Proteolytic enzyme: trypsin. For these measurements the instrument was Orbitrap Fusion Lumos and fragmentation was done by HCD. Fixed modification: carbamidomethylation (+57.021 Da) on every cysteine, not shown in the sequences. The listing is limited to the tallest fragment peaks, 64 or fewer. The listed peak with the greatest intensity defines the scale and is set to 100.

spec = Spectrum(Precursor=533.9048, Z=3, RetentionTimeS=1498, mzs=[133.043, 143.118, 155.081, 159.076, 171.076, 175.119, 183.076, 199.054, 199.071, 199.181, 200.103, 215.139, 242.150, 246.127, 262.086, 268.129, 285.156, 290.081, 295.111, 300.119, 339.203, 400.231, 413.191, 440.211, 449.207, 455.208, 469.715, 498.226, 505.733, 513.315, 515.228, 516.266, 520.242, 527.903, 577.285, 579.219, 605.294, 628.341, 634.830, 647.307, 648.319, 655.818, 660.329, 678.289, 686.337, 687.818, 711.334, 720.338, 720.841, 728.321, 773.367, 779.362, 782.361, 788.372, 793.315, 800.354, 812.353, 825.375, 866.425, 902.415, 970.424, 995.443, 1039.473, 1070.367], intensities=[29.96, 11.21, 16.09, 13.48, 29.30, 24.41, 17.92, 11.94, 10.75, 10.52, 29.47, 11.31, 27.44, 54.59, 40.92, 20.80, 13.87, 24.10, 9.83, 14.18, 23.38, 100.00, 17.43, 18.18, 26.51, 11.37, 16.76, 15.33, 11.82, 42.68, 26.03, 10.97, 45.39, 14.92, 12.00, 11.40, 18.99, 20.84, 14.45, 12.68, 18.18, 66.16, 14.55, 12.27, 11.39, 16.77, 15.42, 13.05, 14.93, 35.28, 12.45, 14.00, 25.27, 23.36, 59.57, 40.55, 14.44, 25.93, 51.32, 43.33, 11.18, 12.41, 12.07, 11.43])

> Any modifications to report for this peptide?
No modifications to list.

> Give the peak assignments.
133.043 a1, 175.119 y1, 262.086 a2, 290.081 b2, 339.203 int IPQ, 400.231 y3, 513.315 y4, 520.242 y8^2, 527.903 p-H2O^3, 605.294 y10^2, 628.341 y5, 647.307 y11-NH3^2, 655.818 y11^2, 711.334 y12-H2O^2, 720.338 y12^2, 720.841 y12^2 13C, 788.372 y6, 800.354 p^2, 902.415 y7, 1039.473 y8, 1070.367 b9-NH3

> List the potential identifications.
{"CETGLHNCDIPQR": "almost certain"}

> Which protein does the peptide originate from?
Nidogen-1 (NID1, P14543), residues 762 to 774.

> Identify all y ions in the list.
y1, y3, y4, y5, y6, y7, y8, y10, y11 and y12.

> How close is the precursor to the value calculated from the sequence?
The deviation from the calculated m/z of 533.9049 is -0.2 ppm.

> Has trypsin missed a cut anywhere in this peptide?
Missed sites: 0.